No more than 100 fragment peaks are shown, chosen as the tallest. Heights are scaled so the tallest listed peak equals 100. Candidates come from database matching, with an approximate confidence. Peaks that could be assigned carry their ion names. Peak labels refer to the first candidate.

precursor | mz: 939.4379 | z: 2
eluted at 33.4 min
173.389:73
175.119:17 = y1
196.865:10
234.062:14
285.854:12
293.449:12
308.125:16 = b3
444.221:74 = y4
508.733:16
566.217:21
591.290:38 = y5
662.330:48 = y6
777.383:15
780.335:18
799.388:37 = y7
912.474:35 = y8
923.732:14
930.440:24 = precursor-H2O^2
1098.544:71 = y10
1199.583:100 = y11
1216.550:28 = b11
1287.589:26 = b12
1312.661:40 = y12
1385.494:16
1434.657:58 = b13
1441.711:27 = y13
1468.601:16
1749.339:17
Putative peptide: SGYEELTGQ(deam)LHAFPGDR - 95%
PTMs: deamidation on Q9
Theoretical neutral mass: 1876.8592 Da
Precursor mass error: +1.1 ppm
Share of listed intensity explained: 72%
Bond coverage: 11 of 16
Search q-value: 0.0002
Order not fixed by the main ion series: S1-Y3, G8-Q9, P14-D16

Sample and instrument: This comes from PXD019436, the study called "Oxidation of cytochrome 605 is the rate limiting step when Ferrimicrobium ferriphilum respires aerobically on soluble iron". Source species: Ferrimicrobium acidiphilum DSM 19497. Experimental condition: run type: fraction series; strain: DSM 19497; material: cells; fraction: basic reverse phase fraction 07. Enzyme used for proteolysis: trypsin. Peptides were fragmented with HCD and the spectra were recorded on Orbitrap Fusion.